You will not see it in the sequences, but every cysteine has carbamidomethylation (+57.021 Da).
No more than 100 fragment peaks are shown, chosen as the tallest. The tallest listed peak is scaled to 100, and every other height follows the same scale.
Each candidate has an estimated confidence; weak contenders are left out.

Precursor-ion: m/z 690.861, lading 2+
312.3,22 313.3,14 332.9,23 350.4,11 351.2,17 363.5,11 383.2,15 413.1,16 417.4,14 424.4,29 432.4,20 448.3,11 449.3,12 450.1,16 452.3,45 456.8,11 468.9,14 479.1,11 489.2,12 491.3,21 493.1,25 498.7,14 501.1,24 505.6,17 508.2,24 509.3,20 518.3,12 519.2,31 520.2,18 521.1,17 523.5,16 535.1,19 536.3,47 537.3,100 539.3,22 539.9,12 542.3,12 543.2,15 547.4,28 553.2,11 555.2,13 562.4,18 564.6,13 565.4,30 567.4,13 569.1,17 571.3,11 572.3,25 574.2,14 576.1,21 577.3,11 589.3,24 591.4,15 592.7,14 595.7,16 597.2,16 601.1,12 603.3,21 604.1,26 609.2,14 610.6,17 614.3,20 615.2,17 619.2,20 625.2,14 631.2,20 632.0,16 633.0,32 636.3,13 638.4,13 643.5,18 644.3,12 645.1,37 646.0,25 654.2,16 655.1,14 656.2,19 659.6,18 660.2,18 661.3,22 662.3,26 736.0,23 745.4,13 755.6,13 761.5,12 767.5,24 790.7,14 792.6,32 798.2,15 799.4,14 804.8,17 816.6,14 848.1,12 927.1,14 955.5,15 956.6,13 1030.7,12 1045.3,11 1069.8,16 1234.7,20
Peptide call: (fo)-SPVNYNLLTGFK 75%; alternatively S(fo)PVNYNLLTGFK 15%
Protein: ATPase alpha subunit (TCDM_07023, V5AVB0)
Position in protein: 174-185
Peak assignments, assuming the first: y4 (452.3), y7 (792.6), y5 (565.4), y5-H2O (547.4), b5-NH3 (572.3), b5 (589.3), b3 (312.3), b11 (1234.7), y3 (351.2), y8 (955.5), b9 (1030.7), b5-H2O (571.3)

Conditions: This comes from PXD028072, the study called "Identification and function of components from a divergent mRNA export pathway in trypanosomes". Taxonomy: Trypanosoma cruzi Dm28c. Sample conditions: strain: Dm28c; treatment: pull-down bait TceIF4AIII. The digest was prepared with trypsin. Tandem mass spectra were obtained on LTQ Orbitrap XL ETD. Expect fragment mass errors of up to 0.5 m/z.